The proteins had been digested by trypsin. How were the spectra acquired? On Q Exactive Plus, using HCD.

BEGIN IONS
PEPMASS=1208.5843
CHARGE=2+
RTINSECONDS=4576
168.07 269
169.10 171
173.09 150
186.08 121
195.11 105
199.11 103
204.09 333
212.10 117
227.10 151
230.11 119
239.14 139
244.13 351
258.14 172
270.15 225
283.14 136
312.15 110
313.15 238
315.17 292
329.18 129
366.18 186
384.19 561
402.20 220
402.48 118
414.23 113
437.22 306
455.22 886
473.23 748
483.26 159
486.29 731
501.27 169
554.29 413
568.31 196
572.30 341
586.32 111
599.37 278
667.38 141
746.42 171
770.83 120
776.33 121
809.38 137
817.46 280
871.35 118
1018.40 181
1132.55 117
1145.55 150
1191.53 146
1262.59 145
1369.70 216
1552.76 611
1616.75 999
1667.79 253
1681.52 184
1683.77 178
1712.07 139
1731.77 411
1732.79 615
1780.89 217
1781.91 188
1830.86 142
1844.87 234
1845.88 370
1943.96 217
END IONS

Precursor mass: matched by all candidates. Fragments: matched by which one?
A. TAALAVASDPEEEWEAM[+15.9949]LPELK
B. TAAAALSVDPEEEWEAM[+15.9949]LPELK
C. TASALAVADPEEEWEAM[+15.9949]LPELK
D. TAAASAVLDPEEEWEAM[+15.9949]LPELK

TAAASAVLDPEEEWEAM[+15.9949]LPELK (D). b and y ions matched: 9 for A, 12 for B, 8 for C and 15 for D.

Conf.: secure, 99%
Peak assignments: {"486.29": "y4", "599.37": "y5 +L", "746.42": "y6 +M[+15.9949]", "817.46": "y7 +A", "1132.55": "y9 +WE", "1616.75": "y13", "1731.77": "y14 +D", "1844.87": "y15 +L", "1943.96": "y16 +V", "173.09": "b2 +TA", "244.13": "b3 +A", "315.17": "b4 +A", "402.20": "b5 +S", "473.23": "b6 +A", "572.30": "b7 +V", "1552.76": "y13-CH4SO", "1667.79": "y14-CH4SO", "384.19": "b5-H2O", "455.22": "b6-H2O", "554.29": "b7-H2O", "667.38": "b8-H2O", "199.11": "PE-CO internal", "227.10": "PE internal", "258.14": "SAV internal", "329.18": "ASAV internal", "1732.79": "y14 M+1", "1845.88": "y15 M+1"}